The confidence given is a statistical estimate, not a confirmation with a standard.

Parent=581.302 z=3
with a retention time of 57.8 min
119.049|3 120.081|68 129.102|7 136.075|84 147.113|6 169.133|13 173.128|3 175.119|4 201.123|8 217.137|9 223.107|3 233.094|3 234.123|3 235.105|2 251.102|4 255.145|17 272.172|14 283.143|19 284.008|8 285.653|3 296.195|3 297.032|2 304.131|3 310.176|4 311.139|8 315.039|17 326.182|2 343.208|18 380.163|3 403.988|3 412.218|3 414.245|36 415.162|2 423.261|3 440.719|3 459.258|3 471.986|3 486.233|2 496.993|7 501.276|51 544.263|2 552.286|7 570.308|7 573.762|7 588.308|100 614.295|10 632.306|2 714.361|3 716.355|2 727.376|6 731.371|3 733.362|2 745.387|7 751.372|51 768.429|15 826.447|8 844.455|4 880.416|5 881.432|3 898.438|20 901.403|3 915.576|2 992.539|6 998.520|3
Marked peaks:
* 120.08 = immonium F
* 136.08 = immonium Y
* 173.13 = a2
* 175.12 = y1
* 201.12 = b2
* 223.11 = int YS-CO
* 233.09 = int TM
* 251.10 = int YS
* 255.15 = y2-NH3
* 272.17 = y2
* 283.14 = int FY-CO
* 285.65 = y6-H2O^2+
* 296.20 = b3-H2O
* 304.13 = int TMA
* 311.14 = int FY
* 326.18 = y3-NH3
* 343.21 = y3
* 414.25 = y4
* 440.72 = y8-H2O^2+
* 501.28 = y5
* 588.31 = y6
* 727.38 = b7-H2O
* 733.36 = y7-H2O
* 745.39 = b7
* 751.37 = y7
* 826.45 = b8-H2O
* 844.46 = b8
* 898.44 = y8
Peptide call: LSLQTMAVFYSSAAPR - 99%
PTMs: none
Matched intensity: 75%
Bond coverage: 10 of 15
From protein: Mediator of RNA polymerase II transcription subunit 16 (MED16, Q9Y2X0)
Organism: Homo sapiens
Measured neutral mass: 1740.884 Da

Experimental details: Sampled organism(s): Homo sapiens. The proteins underwent trypsin digestion. Precursors were fragmented using HCD.